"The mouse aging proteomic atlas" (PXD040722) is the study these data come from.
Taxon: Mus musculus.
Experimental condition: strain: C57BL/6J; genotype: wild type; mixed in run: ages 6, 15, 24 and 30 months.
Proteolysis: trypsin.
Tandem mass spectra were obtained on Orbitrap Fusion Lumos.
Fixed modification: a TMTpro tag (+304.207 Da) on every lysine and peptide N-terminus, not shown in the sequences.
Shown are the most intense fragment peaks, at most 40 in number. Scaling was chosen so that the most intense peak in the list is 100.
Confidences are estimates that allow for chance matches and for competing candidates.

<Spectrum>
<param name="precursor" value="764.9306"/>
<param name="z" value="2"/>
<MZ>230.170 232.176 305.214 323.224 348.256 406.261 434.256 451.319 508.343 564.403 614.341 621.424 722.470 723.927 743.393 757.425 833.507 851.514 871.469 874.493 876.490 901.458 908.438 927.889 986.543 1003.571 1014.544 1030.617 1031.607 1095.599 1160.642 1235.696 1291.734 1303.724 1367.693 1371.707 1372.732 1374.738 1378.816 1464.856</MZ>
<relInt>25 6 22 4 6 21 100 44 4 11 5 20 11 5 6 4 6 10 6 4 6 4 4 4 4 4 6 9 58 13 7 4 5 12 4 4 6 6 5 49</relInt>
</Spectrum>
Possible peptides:
1) EPM[Oxidation]Q[Deamidated]TGIK, probability 0.60
2) EPM[Oxidation]Q[Deamidated]TGLK, probability 0.30
The I/L forms fit the peaks equally well.
Annotated peaks (best match): 451.32 [y1]; 564.40 [y2]; 621.42 [y3]; 722.47 [y4]; 851.51 [y5]; 1095.60 [y7]; 434.26 [b1]; 908.44 [b5]; 833.51 [y5-H2O]; 1031.61 [y7-CH4SO]; 614.34 [b3-CH4SO]; 743.39 [b4-CH4SO]; 901.46 [b6-CH4SO]; 1014.54 [b7-CH4SO]; 406.26 [a1]; 305.21 [cleaved tag]